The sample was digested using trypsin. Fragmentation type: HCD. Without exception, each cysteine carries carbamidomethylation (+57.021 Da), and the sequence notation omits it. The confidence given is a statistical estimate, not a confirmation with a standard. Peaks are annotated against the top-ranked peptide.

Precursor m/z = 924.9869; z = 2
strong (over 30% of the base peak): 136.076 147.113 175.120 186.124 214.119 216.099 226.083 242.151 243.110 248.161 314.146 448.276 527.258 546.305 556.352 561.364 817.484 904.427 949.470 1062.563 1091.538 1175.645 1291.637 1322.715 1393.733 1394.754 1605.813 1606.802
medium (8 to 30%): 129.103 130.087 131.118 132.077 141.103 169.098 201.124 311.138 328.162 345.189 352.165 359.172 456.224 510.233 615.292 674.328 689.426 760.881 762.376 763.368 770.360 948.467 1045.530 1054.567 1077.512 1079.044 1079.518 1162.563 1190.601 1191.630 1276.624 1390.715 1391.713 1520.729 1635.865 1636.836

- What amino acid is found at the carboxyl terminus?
  K = lysine.

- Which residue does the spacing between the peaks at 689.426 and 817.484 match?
  The gap equals 128.058 and corresponds to glutamine (Q), which has a residue mass of 128.059.

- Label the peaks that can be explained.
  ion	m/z
y1	147.113
y2	248.161
y4	448.276
y5	561.364
y6	689.426
y7	817.484
y9	1062.563
y10	1175.645
y11	1322.715
y14	1635.865
b2	214.119
b3	328.162
b4	456.224
b5	527.258
b6	674.328
y1-H2O	129.103
y1-NH3	130.087
y9-NH3	1045.530
b3-NH3	311.138
b5-NH3	510.233
a2	186.124
int LS	201.124
int QL	242.151
int NQ	243.110
int NQA	314.146

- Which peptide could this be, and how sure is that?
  {"NVNQAFLNMQQLSLTK": "99%"}

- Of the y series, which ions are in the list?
  y1, y2, y4, y5, y6, y7, y9, y10, y11 and y14.